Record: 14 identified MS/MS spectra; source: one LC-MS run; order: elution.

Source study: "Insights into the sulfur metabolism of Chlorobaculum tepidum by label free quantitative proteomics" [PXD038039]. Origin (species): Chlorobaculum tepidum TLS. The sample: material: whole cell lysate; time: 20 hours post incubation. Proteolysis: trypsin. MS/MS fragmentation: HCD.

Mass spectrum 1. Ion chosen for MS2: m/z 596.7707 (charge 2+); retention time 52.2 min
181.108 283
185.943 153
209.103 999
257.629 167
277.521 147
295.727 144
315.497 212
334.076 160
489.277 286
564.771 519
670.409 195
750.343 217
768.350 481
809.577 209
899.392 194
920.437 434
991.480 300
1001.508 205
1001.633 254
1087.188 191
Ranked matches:
  HATETLDMM[Oxidation]K	85%
  HATETLDM[Oxidation]MK	5%
Share of listed intensity explained: 60%; Order not shown by the fragments: H1-A2, T3-D7, M9-K10
Annotated peaks under the best match: [(209.103, "b2"), (564.771, "precursor-64^2"), (768.350, "b7"), (920.437, "y8-64"), (991.480, "y9-64"), (181.108, "a2"), (750.343, "b7-18"), (899.392, "b8")]

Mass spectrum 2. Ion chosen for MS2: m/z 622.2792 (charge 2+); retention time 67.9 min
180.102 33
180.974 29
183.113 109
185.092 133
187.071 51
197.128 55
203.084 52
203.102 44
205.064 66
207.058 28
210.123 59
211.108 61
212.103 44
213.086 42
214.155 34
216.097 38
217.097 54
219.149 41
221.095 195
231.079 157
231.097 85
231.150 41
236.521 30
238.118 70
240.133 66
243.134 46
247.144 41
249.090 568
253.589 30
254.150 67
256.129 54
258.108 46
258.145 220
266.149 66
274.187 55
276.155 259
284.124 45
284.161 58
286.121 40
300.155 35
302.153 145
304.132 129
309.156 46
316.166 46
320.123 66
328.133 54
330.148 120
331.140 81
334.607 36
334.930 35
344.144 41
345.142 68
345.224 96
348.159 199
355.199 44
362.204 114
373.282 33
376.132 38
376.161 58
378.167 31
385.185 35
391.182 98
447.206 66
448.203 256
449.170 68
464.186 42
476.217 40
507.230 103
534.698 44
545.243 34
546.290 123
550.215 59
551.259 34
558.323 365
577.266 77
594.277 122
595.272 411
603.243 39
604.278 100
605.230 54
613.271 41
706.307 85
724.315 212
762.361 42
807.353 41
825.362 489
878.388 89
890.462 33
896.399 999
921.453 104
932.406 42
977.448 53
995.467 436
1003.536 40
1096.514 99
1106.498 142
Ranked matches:
  M[Oxidation]TVATEFGDEK	99%
Share of listed intensity explained: 58%; Order not shown by the fragments: E10-K11
Annotated peaks: [(896.399, "y8"), (249.090, "b2"), (825.362, "y7"), (995.467, "y9"), (595.272, "y5"), (276.155, "y2"), (448.203, "y4"), (258.145, "y2-18"), (724.315, "y6"), (348.159, "b3"), (221.095, "a2"), (231.079, "b2-18"), (185.092, "b2-64"), (330.148, "b3-18"), (1096.514, "y10"), (391.182, "y3"), (878.388, "y8-18"), (706.307, "y6-18"), (231.097, "internal-TE"), (577.266, "y5-18"), (449.170, "internal-EFGD"), (320.123, "internal-FGD"), (284.161, "b3-64"), (977.448, "y9-18"), (203.102, "internal-TE-28"), (355.199, "b4-64"), (213.086, "internal-TE-18"), (807.353, "y7-18"), (613.271, "precursor-18^2"), (378.167, "internal-TEF")]

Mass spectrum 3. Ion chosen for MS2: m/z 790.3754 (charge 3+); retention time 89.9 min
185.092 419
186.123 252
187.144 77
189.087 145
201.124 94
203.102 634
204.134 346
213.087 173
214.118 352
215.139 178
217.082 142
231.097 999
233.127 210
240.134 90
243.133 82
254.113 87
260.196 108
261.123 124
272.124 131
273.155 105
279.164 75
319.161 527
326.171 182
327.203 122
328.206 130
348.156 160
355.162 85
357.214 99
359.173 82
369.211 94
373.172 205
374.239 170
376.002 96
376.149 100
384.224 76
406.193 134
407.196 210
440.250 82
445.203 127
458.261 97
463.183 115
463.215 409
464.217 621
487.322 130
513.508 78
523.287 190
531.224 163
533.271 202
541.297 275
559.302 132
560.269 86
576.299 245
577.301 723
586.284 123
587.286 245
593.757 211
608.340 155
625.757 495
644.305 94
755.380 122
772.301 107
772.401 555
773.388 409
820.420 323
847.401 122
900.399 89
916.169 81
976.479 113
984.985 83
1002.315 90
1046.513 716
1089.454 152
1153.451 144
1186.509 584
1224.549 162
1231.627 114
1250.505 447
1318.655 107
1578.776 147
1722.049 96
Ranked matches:
  TTSEGSIDPYSGKPEPDYANLK	90%
Share of listed intensity explained: 19%; Order not shown by the fragments: S3-I7, P9-Y10, G12-K13, P14-E15, P16-D17, Y18-A19, L21-K22
Annotated peaks: [(1046.513, "y9"), (203.102, "b2"), (185.092, "b2-18"), (820.420, "y7"), (374.239, "y3"), (608.340, "y5"), (1578.776, "y14"), (272.124, "b3-18"), (847.401, "y15^2"), (1231.627, "y11"), (260.196, "y2"), (1318.655, "y12"), (357.214, "y3-17")]

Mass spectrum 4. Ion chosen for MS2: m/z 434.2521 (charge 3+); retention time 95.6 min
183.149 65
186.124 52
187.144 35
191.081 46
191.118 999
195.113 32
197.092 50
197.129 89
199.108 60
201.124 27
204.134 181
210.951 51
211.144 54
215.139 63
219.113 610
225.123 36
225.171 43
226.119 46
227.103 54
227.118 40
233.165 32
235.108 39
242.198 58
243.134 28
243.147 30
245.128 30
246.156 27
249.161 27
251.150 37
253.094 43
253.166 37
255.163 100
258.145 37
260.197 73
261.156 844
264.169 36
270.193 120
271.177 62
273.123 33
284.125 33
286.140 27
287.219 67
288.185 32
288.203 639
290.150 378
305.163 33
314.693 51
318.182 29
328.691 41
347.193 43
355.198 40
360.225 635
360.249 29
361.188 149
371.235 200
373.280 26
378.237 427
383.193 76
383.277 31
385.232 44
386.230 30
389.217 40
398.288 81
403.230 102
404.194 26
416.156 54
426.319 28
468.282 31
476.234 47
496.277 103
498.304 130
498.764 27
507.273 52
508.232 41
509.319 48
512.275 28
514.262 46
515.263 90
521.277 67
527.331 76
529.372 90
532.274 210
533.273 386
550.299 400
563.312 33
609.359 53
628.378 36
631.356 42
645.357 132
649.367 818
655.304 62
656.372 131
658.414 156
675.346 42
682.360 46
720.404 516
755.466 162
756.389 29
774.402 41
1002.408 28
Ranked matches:
  RLLDKYDHLK	90%
Share of listed intensity explained: 5%; Order not shown by the fragments: R1-L2, Y6-H8, L9-K10
Annotated peaks: [(498.304, "b4"), (270.193, "b2"), (260.197, "y2"), (521.277, "b8^2"), (242.198, "a2"), (507.273, "y8-18^2"), (675.346, "y5"), (253.166, "b2-17"), (383.277, "b3"), (386.230, "b6-18^2")]
Likely also present: RLKEELEDLR, charge 3, m/z 434.25; its peaks: y2 288.203, b3 398.288, y3 403.230, b4 527.331, y4 532.274, y5 645.357, b5 656.372, y6 774.402

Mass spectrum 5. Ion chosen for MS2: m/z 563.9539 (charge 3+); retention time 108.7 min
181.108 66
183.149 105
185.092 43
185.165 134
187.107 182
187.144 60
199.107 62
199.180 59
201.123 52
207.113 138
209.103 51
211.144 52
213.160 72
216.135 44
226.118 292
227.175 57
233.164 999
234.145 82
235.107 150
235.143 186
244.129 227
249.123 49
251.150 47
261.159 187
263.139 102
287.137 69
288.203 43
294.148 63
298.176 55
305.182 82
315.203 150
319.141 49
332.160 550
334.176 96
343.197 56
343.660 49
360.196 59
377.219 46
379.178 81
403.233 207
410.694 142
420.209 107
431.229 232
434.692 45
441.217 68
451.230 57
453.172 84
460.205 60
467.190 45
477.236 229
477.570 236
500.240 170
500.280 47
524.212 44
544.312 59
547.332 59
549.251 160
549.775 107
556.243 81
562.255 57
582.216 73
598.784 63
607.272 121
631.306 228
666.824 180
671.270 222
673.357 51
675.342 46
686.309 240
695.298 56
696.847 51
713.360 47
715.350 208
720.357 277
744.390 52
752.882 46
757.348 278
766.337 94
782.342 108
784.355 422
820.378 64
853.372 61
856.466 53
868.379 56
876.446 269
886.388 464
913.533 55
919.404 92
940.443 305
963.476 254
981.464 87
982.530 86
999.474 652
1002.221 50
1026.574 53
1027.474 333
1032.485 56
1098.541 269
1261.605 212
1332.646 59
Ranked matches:
  FIPAYVIEAHEDASK	99%
Share of listed intensity explained: 49%; Order not shown by the fragments: F1-I2, S14-K15
Annotated peaks: [(233.164, "a2"), (999.474, "y9"), (332.160, "internal-PAY"), (886.388, "y8"), (757.348, "y7"), (1098.541, "y10"), (686.309, "y6"), (477.570, "y13^3 iso1"), (431.229, "internal-PAYV"), (477.236, "y13^3"), (631.306, "y11^2"), (1261.605, "y11"), (715.350, "y13^2"), (261.159, "b2"), (666.824, "y12^2"), (500.240, "y9^2"), (549.251, "y5"), (420.209, "y4"), (549.775, "y10^2"), (334.176, "internal-AYV"), (981.464, "y9-18"), (453.172, "internal-AHED"), (234.145, "y2"), (305.182, "y3"), (379.178, "y7^2"), (1332.646, "y12"), (544.312, "internal-PAYVI"), (451.230, "internal-IEAH"), (868.379, "y8-18"), (673.357, "internal-PAYVIE"), (343.660, "y6^2"), (434.692, "y8-18^2"), (467.190, "internal-EAHE"), (216.135, "y2-18")]

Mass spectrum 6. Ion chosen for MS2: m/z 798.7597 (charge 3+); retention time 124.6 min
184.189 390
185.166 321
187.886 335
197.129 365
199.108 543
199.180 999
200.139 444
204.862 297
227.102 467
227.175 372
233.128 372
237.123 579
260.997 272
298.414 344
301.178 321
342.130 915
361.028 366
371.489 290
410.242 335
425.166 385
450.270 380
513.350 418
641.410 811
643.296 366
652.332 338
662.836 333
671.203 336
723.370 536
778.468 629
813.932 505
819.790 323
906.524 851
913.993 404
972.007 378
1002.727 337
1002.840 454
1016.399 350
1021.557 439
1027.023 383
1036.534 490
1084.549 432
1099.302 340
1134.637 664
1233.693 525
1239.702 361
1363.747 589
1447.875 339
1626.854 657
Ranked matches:
  ILPEDTVTYEVLDQHGAPLKR	99%
Share of listed intensity explained: 48%; Order not shown by the fragments: P3-D5, T6-V7, T8-E10, G16-A17, P18-R21
Annotated peaks: [(199.180, "a2"), (342.130, "internal-PED"), (906.524, "y8"), (641.410, "y6"), (1134.637, "y10"), (1626.854, "y14"), (778.468, "y7"), (723.370, "y19^3"), (1233.693, "y11"), (813.932, "y14^2"), (200.139, "y3-17^2"), (1021.557, "y9"), (1084.549, "y19^2"), (513.350, "y4"), (913.993, "y16^2"), (1027.023, "y18-18^2"), (227.175, "b2"), (643.296, "internal-PEDTVT")]

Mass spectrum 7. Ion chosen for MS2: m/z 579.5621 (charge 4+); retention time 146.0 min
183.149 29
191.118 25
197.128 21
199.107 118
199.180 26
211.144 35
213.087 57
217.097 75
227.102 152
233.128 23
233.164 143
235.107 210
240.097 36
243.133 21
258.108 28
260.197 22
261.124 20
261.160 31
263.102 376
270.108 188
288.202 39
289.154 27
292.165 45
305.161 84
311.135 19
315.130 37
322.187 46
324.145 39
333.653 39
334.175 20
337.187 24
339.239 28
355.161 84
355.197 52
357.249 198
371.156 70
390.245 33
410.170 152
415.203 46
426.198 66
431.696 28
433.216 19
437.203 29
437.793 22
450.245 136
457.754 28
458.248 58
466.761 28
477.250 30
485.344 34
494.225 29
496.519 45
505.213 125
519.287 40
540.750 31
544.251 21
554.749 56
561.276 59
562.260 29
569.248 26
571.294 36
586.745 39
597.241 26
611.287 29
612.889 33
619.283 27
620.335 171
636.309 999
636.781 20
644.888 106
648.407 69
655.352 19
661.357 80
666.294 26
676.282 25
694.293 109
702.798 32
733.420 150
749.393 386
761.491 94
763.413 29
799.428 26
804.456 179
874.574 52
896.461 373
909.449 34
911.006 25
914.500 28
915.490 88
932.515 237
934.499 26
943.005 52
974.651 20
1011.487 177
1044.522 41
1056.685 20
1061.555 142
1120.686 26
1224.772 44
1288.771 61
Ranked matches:
  AVYPGTDWHPAM[Oxidation]VLIYKPLK	90%
Share of listed intensity explained: 13%; Order not shown by the fragments: A1-Y3, T6-H9, P10-A11, M12-V13, L19-K20
Annotated peaks: [(357.249, "y3"), (644.888, "y11^2"), (761.491, "y6"), (661.357, "y17^3"), (648.407, "y5"), (1288.771, "y11"), (943.005, "y16^2"), (874.574, "y7"), (1224.772, "y11-64"), (485.344, "y4"), (612.889, "y11-64^2"), (914.500, "y15^2"), (339.239, "y3-18"), (934.499, "y16-17^2"), (1120.686, "y9"), (911.006, "y16-64^2"), (260.197, "y2"), (437.793, "y7^2"), (334.175, "b3"), (1056.685, "y9-64")]

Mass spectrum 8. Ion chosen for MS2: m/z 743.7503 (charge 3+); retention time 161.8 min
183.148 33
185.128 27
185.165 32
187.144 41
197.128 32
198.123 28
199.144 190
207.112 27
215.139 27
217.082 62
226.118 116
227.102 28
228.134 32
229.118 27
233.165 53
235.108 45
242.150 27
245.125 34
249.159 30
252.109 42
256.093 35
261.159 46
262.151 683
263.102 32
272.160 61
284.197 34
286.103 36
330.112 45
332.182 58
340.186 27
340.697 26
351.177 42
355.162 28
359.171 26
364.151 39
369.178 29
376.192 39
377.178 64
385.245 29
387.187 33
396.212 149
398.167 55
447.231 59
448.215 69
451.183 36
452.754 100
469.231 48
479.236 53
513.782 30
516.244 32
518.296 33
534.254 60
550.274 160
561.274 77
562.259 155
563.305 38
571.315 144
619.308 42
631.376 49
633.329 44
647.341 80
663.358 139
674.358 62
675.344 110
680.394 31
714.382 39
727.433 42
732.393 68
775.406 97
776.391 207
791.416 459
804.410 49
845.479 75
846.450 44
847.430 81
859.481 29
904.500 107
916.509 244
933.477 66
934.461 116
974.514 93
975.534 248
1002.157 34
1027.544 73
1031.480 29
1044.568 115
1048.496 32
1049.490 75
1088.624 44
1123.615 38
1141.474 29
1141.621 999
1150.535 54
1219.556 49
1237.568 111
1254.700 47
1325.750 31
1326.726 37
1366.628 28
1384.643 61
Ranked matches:
  NHVQALQIALPQGDLLEITR	99%
Share of listed intensity explained: 48%; Order not shown by the fragments: N1-H2, D14-L15, E17-R20
Annotated peaks: [(1141.621, "y10"), (791.416, "b7"), (975.534, "b9"), (916.509, "y8"), (550.274, "b5"), (396.212, "b7^2"), (571.315, "y10^2"), (663.358, "b6"), (226.118, "internal-PQ"), (1044.568, "y9"), (904.500, "b8"), (452.754, "b8^2"), (1027.544, "y9-17"), (332.182, "b6^2"), (398.167, "internal-PQGD"), (479.236, "b4"), (631.376, "y5"), (1254.700, "y11"), (1088.624, "b10"), (252.109, "b2"), (351.177, "b3"), (727.433, "y6-17"), (187.144, "internal-IT-28"), (1123.615, "y10-18"), (518.296, "y4"), (197.128, "internal-IT-18"), (228.134, "internal-VQ"), (1325.750, "y12"), (513.782, "y9-18^2"), (859.481, "y7"), (198.123, "internal-PQ-28"), (215.139, "internal-IT"), (229.118, "internal-DL"), (185.128, "internal-AL"), (242.150, "internal-LQ")]

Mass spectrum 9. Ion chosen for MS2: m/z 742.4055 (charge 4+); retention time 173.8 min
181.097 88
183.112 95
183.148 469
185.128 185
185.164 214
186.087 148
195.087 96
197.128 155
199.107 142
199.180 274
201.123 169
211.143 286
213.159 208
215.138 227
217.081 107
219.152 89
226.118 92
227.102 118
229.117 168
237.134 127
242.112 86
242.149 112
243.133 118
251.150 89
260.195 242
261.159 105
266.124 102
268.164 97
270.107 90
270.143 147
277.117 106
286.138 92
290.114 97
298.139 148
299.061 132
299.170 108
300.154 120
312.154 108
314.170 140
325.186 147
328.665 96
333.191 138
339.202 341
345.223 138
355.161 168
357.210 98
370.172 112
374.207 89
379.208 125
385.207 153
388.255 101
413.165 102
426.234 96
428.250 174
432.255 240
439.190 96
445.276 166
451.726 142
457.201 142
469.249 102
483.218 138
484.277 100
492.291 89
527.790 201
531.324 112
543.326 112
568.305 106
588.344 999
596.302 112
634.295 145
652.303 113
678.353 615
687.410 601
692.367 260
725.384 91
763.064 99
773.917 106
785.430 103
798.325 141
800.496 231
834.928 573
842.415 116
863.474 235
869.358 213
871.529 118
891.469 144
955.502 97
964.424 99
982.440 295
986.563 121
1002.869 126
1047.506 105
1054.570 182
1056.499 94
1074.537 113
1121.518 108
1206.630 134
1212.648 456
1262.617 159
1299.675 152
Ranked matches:
  VLESLAATSTVLLPGSQSPEDALVGVSGLR	90%
Share of listed intensity explained: 32%; Order not shown by the fragments: V1-L2, E3-T8, S9-L12, P14-Q17, P19-E20, G28-R30
Annotated peaks: [(588.344, "y6"), (687.410, "y7"), (834.928, "y17^2"), (1212.648, "y12"), (432.255, "y4"), (800.496, "y8"), (185.164, "a2"), (213.159, "b2"), (1054.570, "b11-18"), (1299.675, "y13"), (891.469, "y18^2"), (457.201, "internal-PGSQS"), (345.223, "y3"), (986.563, "y10"), (300.154, "internal-DAL"), (871.529, "y9"), (370.172, "internal-PGSQ"), (531.324, "y5"), (785.430, "b8"), (413.165, "internal-PEDA"), (357.210, "internal-LAAT"), (955.502, "b10-18"), (268.164, "internal-LPG"), (242.112, "internal-PGS")]

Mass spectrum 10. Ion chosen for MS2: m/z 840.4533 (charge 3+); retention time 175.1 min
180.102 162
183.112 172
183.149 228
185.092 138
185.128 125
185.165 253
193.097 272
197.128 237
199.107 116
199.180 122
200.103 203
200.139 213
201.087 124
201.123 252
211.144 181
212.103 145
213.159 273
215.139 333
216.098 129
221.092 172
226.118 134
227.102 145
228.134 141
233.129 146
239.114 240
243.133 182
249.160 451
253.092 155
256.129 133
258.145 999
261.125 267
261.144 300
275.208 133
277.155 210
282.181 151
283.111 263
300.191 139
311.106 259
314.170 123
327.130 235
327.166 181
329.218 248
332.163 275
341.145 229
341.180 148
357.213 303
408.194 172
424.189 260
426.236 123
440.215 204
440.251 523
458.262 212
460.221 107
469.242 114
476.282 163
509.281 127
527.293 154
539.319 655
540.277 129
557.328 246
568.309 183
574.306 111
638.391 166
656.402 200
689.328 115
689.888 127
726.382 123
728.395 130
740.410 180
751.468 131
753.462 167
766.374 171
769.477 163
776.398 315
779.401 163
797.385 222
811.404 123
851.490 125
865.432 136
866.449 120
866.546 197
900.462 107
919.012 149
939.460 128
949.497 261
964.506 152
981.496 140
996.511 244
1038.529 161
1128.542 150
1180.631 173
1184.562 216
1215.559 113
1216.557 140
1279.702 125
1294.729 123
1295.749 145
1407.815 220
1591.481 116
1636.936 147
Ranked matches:
  SGIVTVVLAKPGDAVSAAQALM[Oxidation]YIE	90%
Share of listed intensity explained: 31%; Order not shown by the fragments: S1-I3, A9-V15, S16-A18, Q19-Y23, I24-E25
Annotated peaks: [(258.145, "b3"), (539.319, "b6-18"), (440.251, "b5-18"), (357.213, "b4"), (261.144, "y2"), (332.163, "internal-ALM[Oxidation]"), (424.189, "internal-LM[Oxidation]Y"), (329.218, "a4"), (557.328, "b6"), (341.145, "internal-PGDA"), (1407.815, "b15"), (458.262, "b5"), (440.215, "internal-PGDAV"), (656.402, "b7"), (243.133, "y2-18"), (638.391, "b7-18"), (769.477, "b8"), (282.181, "internal-VTV-18"), (1636.936, "b18"), (300.191, "internal-VTV"), (751.468, "b8-18"), (460.221, "internal-QALM[Oxidation]")]

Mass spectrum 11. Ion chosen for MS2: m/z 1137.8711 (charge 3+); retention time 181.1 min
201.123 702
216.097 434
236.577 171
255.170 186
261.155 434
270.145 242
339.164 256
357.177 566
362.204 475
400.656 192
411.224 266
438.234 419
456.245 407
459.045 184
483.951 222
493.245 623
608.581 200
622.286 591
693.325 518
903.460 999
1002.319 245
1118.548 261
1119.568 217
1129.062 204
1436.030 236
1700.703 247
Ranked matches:
  TVSSVVSSFFATSQLSQFM[Oxidation]DQTNPLAEMTNK	90%
Share of listed intensity explained: 69%; Order not shown by the fragments: T1-V2, S3-Q21, T22-N23, P24-L25, N30-K31
Annotated peaks: [(903.460, "y8"), (201.123, "b2"), (493.245, "y4"), (622.286, "y5"), (357.177, "b4-18"), (693.325, "y6"), (362.204, "y3"), (261.155, "y2"), (216.097, "internal-SQ"), (456.245, "b5-18"), (411.224, "internal-PLAE"), (1118.548, "y10"), (270.145, "b3-18")]

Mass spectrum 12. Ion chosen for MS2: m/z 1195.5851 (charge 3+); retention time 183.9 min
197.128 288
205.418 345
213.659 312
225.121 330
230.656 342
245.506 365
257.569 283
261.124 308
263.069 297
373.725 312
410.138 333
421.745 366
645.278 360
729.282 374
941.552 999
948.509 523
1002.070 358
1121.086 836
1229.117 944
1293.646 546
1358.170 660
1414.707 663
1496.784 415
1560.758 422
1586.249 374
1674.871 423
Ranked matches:
  TVFDM[Oxidation]FIEESEPFTPEWAAAITDVPAETIRR	90%
Share of listed intensity explained: 55%; Order not shown by the fragments: T1-F6, S10-E11, P12-T14, P15-D23, P25-R31
Annotated peaks: [(941.552, "y8"), (1229.117, "y22^2"), (1121.086, "y20^2"), (1414.707, "y25^2"), (1358.170, "y24^2"), (1293.646, "y23^2"), (948.509, "y17^2"), (421.745, "y7^2"), (410.138, "internal-FDM[Oxidation]"), (263.069, "internal-DM[Oxidation]"), (197.128, "internal-VP")]

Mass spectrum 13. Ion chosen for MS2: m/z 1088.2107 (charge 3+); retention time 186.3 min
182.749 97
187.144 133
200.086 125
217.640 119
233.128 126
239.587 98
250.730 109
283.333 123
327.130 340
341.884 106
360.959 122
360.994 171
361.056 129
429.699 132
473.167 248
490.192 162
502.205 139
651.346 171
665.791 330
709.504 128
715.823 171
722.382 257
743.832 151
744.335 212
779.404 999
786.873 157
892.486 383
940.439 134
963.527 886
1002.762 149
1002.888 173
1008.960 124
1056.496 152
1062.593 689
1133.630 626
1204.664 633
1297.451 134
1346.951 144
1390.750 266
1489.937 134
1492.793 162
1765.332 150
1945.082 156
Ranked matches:
  YPDNPIGYSGHEVGLATTWAAVALGATFVER	90%
Share of listed intensity explained: 65%; Order not shown by the fragments: Y1-N4, P5-E12, V13-G14, L15-T18, T27-R31
Annotated peaks: [(779.404, "y7"), (963.527, "y9"), (1062.593, "y10"), (1204.664, "y12"), (1133.630, "y11"), (892.486, "y8"), (327.130, "internal-PDN"), (665.791, "b12^2"), (1390.750, "y13"), (722.382, "y6"), (473.167, "b4-17"), (744.335, "b14^2 iso1"), (651.346, "y5"), (490.192, "b4"), (1056.496, "b20-18^2"), (743.832, "b14^2"), (233.128, "a2")]

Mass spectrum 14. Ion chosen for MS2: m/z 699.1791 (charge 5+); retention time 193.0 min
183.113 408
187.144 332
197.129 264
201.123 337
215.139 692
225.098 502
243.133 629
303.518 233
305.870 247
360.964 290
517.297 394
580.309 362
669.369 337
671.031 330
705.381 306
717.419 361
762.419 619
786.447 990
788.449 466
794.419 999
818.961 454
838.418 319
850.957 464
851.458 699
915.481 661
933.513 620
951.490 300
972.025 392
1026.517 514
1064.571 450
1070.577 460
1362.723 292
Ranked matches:
  ITELQHASALWTVVLEISVLM[Oxidation]AHFPSKDIAR	90%
Share of listed intensity explained: 66%; Order not shown by the fragments: I1-T2, E3-A9, W11-V14, S18-A22, P25-R31
Annotated peaks: [(794.419, "y14^2"), (786.447, "y7"), (851.458, "y15^2 iso1"), (215.139, "b2"), (915.481, "y16^2"), (243.133, "internal-EL"), (933.513, "y8"), (762.419, "y14-64^2"), (850.957, "y15^2"), (1070.577, "y9"), (818.961, "y15-64^2"), (1064.571, "b10"), (183.113, "internal-TV-18"), (972.025, "y17^2"), (201.123, "internal-TV"), (187.144, "a2"), (951.490, "b9"), (197.129, "b2-18")]